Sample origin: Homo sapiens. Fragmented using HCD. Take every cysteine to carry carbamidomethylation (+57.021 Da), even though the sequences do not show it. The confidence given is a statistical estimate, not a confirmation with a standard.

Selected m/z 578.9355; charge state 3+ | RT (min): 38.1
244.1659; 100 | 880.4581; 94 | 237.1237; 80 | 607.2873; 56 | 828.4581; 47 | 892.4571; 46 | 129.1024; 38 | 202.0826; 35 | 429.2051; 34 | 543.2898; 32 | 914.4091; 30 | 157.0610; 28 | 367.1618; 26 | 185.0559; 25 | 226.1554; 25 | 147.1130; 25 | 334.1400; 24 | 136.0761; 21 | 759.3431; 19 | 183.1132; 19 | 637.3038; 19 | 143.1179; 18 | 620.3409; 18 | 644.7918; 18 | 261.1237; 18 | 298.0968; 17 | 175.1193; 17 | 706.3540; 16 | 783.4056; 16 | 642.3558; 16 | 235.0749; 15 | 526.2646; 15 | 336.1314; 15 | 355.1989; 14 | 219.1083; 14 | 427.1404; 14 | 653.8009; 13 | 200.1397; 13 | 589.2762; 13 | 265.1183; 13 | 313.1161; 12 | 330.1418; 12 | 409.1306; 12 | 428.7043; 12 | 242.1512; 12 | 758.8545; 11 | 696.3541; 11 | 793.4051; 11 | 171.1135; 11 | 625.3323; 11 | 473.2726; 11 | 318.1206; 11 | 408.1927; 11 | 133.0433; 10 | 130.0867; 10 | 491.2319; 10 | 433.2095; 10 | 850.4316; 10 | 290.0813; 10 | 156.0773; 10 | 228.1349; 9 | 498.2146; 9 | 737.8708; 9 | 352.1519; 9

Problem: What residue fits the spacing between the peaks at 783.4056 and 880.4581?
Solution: A gap of 97.0525 fits proline (P), residue mass 97.0528.

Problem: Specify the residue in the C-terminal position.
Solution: It is lysine (K).

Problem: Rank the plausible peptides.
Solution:
1. SNQVECHPYFTQPK: 99%

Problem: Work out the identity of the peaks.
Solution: 129.1024: y1-H2O, 130.0867: y1-NH3, 133.0433: imm(C(cam)), 136.0761: imm(Y), 147.1130: y1, 185.0559: b2-NH3, 202.0826: b2, 226.1554: y2-H2O, 228.1349: y4-H2O²⁺, 244.1659: y2, 313.1161: b3-NH3, 330.1418: b3, 355.1989: y3-NH3, 408.1927: int. PYF, 409.1306: int. ECH-H2O, 427.1404: int. ECH, 429.2051: b4, 473.2726: y4, 589.2762: y9²⁺, 620.3409: y5, 637.3038: int. PYFTQ, 644.7918: y10-H2O²⁺, 653.8009: y10²⁺, 758.8545: y12-NH3²⁺, 783.4056: y6, 880.4581: y7

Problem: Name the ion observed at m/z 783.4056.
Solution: m/z 783.4056: y6, the last 6 residues (YFTQPK), charge 1+.

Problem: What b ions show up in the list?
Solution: b2, b3 and b4.

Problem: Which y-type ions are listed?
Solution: y1, y2, y4, y5, y6, y7, y9 and y10.